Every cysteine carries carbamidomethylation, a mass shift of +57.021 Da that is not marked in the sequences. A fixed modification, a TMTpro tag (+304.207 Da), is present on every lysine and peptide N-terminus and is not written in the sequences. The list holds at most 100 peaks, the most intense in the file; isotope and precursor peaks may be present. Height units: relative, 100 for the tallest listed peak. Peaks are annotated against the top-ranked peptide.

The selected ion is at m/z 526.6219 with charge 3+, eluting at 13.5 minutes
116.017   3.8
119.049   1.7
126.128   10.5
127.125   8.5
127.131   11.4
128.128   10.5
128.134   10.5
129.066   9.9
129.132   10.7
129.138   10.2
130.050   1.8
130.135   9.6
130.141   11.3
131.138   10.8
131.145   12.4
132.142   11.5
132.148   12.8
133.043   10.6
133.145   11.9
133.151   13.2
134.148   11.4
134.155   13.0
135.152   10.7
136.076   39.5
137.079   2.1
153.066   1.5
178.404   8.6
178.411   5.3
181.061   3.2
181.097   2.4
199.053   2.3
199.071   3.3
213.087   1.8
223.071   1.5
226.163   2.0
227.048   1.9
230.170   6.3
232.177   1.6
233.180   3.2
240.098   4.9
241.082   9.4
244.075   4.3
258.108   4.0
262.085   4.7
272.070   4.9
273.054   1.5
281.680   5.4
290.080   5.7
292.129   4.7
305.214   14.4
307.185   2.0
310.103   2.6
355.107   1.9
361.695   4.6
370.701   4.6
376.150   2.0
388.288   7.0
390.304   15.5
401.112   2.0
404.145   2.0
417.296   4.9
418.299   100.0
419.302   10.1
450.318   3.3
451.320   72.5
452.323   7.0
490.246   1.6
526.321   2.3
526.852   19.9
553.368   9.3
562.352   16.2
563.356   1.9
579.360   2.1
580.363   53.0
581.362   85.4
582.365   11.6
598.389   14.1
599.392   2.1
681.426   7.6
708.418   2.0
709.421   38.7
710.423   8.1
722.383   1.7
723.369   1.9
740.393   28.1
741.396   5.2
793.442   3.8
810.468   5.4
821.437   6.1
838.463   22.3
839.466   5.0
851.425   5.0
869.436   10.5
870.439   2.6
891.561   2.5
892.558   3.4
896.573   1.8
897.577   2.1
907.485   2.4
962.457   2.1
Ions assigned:
y1 451.320
y1++ 226.163
y2 580.363
y3 740.393
y3++ 370.701
y4 869.436
b1 418.299
b2 581.362
b3 709.421
b4 838.463
y2-H2O 562.352
y2-H2O++ 281.680
y3-H2O 722.383
y3-NH3 723.369
y3-H2O++ 361.695
y4-H2O 851.425
y5-H2O++ 490.246
b4-NH3 821.437
a1 390.304
a2 553.368
a3 681.426
a4 810.468
QE-H2O internal 240.098
QE internal 258.108
EC-CO internal 262.085
EC-H2O internal 272.070
EC internal 290.080
YQ internal 292.129
imm C(cam) 133.043
imm Y 136.076
cleaved tag 305.214
reporter 126.128
reporter 127.125
reporter 127.131
reporter 128.128
reporter 128.134
reporter 129.132
reporter 129.138
reporter 130.135
reporter 130.141
reporter 131.138
reporter 131.145
reporter 132.142
reporter 132.148
reporter 133.145
reporter 133.151
reporter 134.148
reporter 134.155
reporter 135.152
imm Y M+1 137.079
b1 M+1 419.302
y1 M+1 452.323
y2-H2O M+1 563.356
b2 M+1 582.365
b3 M+1 710.423
y3 M+1 741.396
b4 M+1 839.466
y4 M+1 870.439
Best match: LYQECEK
Certainty: near certain
Mass error: +1.4 ppm | Matched intensity: 84% | Neutral mass: 1576.844 Da | Residues the ladder does not order: none

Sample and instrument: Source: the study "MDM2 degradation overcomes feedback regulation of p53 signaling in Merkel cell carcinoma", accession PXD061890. Sample: Homo sapiens. Digestion enzyme: trypsin. Mass spectrometer: Orbitrap Fusion Lumos. Fragmentation method: HCD.